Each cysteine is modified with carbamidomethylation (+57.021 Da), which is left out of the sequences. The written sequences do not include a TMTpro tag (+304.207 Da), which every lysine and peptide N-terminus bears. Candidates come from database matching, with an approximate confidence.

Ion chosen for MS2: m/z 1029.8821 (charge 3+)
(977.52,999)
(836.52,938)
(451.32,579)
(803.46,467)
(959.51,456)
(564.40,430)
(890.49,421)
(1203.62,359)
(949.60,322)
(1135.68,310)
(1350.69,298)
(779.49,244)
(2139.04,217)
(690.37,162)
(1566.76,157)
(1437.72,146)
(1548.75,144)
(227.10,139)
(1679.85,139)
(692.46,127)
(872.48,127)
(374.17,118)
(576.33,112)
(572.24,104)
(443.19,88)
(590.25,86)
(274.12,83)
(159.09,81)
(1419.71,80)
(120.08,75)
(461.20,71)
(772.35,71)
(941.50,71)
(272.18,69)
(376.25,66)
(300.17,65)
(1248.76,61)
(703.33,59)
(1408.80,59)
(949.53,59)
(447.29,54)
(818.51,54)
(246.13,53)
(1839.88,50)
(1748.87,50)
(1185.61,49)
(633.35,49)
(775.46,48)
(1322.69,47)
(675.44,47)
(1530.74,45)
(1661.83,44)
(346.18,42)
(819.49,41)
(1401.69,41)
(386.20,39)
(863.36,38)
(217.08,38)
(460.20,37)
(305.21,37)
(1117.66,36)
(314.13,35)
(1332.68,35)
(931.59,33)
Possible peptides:
  AAEGGLSSPEFSELCIWLGSQIK	0.99
PTMs: only the fixed ones; Molecular formula: C126[13C]14H221N29[15N]4O42S; Calculated monoisotopic mass: 3086.6244 Da; Share of listed intensity explained: 94%; Backbone bonds with an ion: 21 of 22; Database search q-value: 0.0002; Observed mass: 3086.624 Da; Residues whose order the peaks leave open: P9-E10
Peak identities:
120.08  imm F
159.09  imm W
217.08  SE internal
227.10  PE internal
246.13  LC-CO internal
272.18  IW-CO internal
274.12  LC internal
300.17  IW internal
305.21  cleaved tag
314.13  SPE internal
374.17  PEF internal
376.25  b1
386.20  LGSQ internal
447.29  b2
451.32  y1
460.20  CIW internal
461.20  SPEF internal
564.40  y2
576.33  b3
590.25  PEFSE internal
633.35  b4
675.44  y3-NH3
690.37  b5
692.46  y3
703.33  PEFSEL internal
775.46  a6
779.49  y4
803.46  b6
818.51  y5-H2O
819.49  y5-NH3
836.52  y5
872.48  b7-H2O
890.49  b7
931.59  y6-H2O
949.53  a8
949.60  y6
959.51  b8-H2O
977.52  b8
1117.66  y7-H2O
1135.68  y7
1185.61  b10-H2O
1203.62  b10
1248.76  y8
1322.69  a11
1332.68  b11-H2O
1350.69  b11
1408.80  y9
1419.71  b12-H2O
1437.72  b12
1548.75  b13-H2O
1566.76  b13
1661.83  b14-H2O
1679.85  b14
1839.88  b15
2139.04  b17

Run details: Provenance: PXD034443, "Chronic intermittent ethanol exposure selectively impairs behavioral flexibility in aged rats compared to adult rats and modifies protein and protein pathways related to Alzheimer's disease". The sample comes from Rattus norvegicus. Recorded for this sample: material: hippocampus; time: aged (70 weeks old at start); tmt mix: ethanol gavage and water gavage rats; fraction: 7. Proteolytic enzyme: trypsin. Recorded on Q Exactive HF.